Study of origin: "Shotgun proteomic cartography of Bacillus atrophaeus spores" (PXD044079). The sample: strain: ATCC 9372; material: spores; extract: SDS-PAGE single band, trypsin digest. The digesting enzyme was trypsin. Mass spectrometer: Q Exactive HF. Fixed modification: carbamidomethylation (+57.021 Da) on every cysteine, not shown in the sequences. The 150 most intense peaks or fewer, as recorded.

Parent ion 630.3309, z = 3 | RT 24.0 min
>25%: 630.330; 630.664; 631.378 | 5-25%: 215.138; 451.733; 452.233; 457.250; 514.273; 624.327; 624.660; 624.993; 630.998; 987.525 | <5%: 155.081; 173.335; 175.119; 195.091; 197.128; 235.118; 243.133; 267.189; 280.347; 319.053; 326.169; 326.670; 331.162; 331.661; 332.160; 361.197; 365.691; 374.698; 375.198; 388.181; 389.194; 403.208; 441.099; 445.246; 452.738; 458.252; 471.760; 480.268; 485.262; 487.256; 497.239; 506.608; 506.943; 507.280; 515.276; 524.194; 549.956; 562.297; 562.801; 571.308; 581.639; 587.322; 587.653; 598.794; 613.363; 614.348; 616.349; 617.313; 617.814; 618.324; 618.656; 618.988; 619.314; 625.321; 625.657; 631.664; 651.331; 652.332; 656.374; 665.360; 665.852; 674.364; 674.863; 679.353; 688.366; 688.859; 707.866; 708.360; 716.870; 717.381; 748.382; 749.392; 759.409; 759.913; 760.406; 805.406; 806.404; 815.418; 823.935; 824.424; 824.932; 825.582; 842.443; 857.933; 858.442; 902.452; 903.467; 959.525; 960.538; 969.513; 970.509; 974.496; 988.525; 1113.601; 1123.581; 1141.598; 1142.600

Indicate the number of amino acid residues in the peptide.
Residues: 17.

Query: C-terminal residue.
R, arginine.

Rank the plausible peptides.
ELEKRPYAPGPHGPGQR
Estimated probability: 0.99

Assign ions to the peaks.
155.081 is internal-PG | 175.119 is y1 | 215.138 is a2 | 235.118 is internal-PH | 243.133 is b2 | 326.169 is y6(2+) | 326.670 is y6(2+)+i | 332.160 is internal-PYA | 374.698 is y7(2+) | 375.198 is y7(2+)+i | 389.194 is internal-PGPH | 403.208 is y8(2+) | 451.733 is y9(2+) | 452.233 is y9(2+)+i | 452.738 is y9(2+)+2i | 457.250 is y4 | 458.252 is y4+i | 485.262 is b8-H2O(2+) | 487.256 is y10(2+) | 497.239 is y5-NH3 | 506.608 is y14(3+) | 506.943 is y14(3+)+i | 507.280 is y14(3+)+2i | 514.273 is y5 | 515.276 is y5+i | 562.297 is b10-H2O(2+) | 562.801 is b10-H2O(2+)+i | 571.308 is b10(2+) | 617.313 is y12(2+) | 617.814 is y12(2+)+i | 624.327 is parent-H2O(3+) | 624.660 is parent-NH3(3+) | 624.993 is parent-NH3(3+)+i | 625.321 is parent-NH3(3+)+2i | 625.657 is parent-NH3(3+)+3i | 630.330 is parent(3+) | 630.664 is parent(3+)+i | 630.998 is parent(3+)+2i | 651.331 is y6 | 652.332 is y6+i | 656.374 is b5 | 679.353 is b12-H2O(2+) | 688.366 is b12(2+) | 707.866 is b13-H2O(2+) | 708.360 is b13-NH3(2+) | 716.870 is b13(2+) | 748.382 is y7 | 749.392 is y7+i | 759.409 is y14(2+) | 759.913 is y14(2+)+i | 805.406 is y8 | 806.404 is y8+i | 815.418 is y15-NH3(2+) | 823.935 is y15(2+) | 857.933 is b16(2+) | 858.442 is b16(2+)+i | 902.452 is y9 | 959.525 is a8 | 969.513 is b8-H2O | 970.509 is b8-NH3 | 987.525 is b8 | 988.525 is b8+i | 1113.601 is a10 | 1123.581 is b10-H2O | 1141.598 is b10 | 1142.600 is b10+i